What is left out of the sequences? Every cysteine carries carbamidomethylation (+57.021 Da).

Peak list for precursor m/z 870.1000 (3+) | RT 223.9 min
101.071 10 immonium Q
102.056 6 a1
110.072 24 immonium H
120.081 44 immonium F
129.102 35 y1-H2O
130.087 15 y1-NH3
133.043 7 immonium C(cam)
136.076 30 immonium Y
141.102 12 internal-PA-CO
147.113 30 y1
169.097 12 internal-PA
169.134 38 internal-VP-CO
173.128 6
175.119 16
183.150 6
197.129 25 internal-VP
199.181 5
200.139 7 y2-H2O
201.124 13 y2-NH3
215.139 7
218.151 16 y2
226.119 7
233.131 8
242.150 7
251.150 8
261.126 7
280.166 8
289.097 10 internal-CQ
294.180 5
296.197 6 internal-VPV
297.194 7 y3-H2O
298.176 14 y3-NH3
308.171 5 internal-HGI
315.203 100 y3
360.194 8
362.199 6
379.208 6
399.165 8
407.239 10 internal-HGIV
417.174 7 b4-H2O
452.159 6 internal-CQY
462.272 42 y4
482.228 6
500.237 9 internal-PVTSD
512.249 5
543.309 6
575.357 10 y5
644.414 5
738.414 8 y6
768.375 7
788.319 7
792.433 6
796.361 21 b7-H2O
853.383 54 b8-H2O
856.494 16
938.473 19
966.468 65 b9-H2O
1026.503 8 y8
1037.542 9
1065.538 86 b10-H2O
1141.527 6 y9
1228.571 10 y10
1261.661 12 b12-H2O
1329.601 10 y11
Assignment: Q(deam)FASLEHGIVPVTSDCQYLFPAK (70%) or QFASLEHGIVPVTSDCQYLFPAK at M+1 (20%)
Taxon: Homo sapiens

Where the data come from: Species: Homo sapiens. Proteins were subjected to digestion with trypsin. Ions fragmented via HCD.